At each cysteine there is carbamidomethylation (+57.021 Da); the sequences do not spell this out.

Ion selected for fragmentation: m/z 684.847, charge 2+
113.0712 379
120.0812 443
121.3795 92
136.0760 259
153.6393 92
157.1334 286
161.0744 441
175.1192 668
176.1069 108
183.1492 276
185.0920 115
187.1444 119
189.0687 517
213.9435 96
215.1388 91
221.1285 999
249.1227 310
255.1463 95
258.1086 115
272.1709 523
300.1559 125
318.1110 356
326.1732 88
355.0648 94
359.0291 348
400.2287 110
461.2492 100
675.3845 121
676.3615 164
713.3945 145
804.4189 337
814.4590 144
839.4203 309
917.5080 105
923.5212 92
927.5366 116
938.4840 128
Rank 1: GMEIVYSTEALR [firm, 99%]
Mods: none
Calculated mass: 1367.6755 Da
Share of listed intensity explained: 32%
Cleavages seen: 6 of 11
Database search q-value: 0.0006
Source protein: Carbamoyl phosphate synthase large chain (carB, A0A147F5A9)
Precursor neutral mass: 1367.679 Da
Stretches of unproven order: G1-M2, S7-L11
Peak identities: 136.08 = Imm-Y; 161.07 = a2+; 175.12 = y1+; 189.07 = b2+; 318.11 = b3+; 676.36 = y6+; 839.42 = y7+; 938.48 = y8+

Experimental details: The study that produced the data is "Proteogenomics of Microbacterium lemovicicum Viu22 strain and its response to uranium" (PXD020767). This one is from Microbacterium sp. LEw-1055. Experimental condition: strain: Viu22. Enzyme used for proteolysis: trypsin. Measured on Q Exactive HF.